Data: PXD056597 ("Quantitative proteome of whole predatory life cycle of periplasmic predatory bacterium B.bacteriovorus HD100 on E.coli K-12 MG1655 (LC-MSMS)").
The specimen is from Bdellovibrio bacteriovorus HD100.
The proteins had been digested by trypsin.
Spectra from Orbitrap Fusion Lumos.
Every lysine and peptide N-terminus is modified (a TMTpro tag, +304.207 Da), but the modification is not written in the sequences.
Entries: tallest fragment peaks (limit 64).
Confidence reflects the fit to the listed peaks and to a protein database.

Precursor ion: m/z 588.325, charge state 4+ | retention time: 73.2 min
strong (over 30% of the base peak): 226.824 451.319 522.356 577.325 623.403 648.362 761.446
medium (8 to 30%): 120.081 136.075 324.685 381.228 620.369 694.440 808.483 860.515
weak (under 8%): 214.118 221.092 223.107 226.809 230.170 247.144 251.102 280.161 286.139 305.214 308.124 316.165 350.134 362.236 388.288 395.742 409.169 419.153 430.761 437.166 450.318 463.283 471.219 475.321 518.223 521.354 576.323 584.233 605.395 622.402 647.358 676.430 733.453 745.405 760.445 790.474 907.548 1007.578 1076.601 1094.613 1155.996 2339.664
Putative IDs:
#1 GTNAIVFSYGEVNATAK [firm, 99%]
Calculated mass: 2349.2826 Da | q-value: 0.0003 | Protein: Large ribosomal subunit protein uL10 (rplJ, Q6MJ05) | Measured neutral mass: 2349.271 Da | Order not shown by the fragments: Y9-E11
Peaks accounted for: 120.08 immonium F, 136.08 immonium Y, 214.12 internal VN, 221.09 internal YG, 223.11 internal SY-CO, 247.14 internal VF, 251.10 internal SY, 286.14 internal GEV, 305.21 tag ion, 308.12 internal SYG, 350.13 internal YGE, 362.24 b1+, 395.74 y5-H2O++, 437.17 internal SYGE, 451.32 y1+, 463.28 b2+, 522.36 y2+, 577.33 b3+, 605.40 y3-H2O+, 620.37 a4+, 623.40 y3+, 648.36 b4+, 676.43 y4-H2O+, 694.44 y4+, 733.45 a5+, 761.45 b5+, 790.47 y5-H2O+, 808.48 y5+, 860.52 b6+, 907.55 y6+, 1007.58 b7+, 1076.60 b8-H2O+, 1094.61 b8+